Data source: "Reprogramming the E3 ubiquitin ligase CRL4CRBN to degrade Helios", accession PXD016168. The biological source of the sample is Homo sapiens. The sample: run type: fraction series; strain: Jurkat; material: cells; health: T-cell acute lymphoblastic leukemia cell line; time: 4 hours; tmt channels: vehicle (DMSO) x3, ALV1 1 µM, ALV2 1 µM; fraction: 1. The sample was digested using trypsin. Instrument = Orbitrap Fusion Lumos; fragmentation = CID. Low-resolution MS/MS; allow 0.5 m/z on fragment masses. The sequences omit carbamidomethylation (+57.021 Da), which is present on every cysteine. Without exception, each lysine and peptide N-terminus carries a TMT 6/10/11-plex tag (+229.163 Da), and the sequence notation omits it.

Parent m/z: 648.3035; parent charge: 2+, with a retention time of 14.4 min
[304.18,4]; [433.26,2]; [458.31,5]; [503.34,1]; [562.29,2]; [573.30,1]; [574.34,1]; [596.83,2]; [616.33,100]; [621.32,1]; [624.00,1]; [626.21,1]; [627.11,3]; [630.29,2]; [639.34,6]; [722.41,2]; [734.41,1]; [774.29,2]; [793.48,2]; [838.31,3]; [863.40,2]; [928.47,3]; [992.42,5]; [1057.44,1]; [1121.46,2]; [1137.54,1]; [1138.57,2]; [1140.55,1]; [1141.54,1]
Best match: LDM[Oxidation]EEEER
Probability: 90%
Calculated monoisotopic mass: 1294.5914 Da
Error: +0.8 ppm
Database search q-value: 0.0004
From protein: Kinesin-like protein KIF3A (KIF3A, Q9Y496)
Order not shown by the fragments: L1-D2, M3-E4
Fragment ions:
[304.18,4] = y2; [433.26,2] = y3; [458.31,5] = b2; [503.34,1] = ?; [562.29,2] = ?; [573.30,1] = ?; [574.34,1] = ?; [596.83,2] = ?; [616.33,100] = ?; [621.32,1] = ?; [624.00,1] = ?; [626.21,1] = ?; [627.11,3] = ?; [630.29,2] = ?; [639.34,6] = parent-H2O^2+; [722.41,2] = ?; [734.41,1] = b4; [774.29,2] = ?; [793.48,2] = ?; [838.31,3] = y6; [863.40,2] = b5; [928.47,3] = ?; [992.42,5] = b6; [1057.44,1] = ?; [1121.46,2] = b7; [1137.54,1] = ?; [1138.57,2] = ?; [1140.55,1] = ?; [1141.54,1] = ?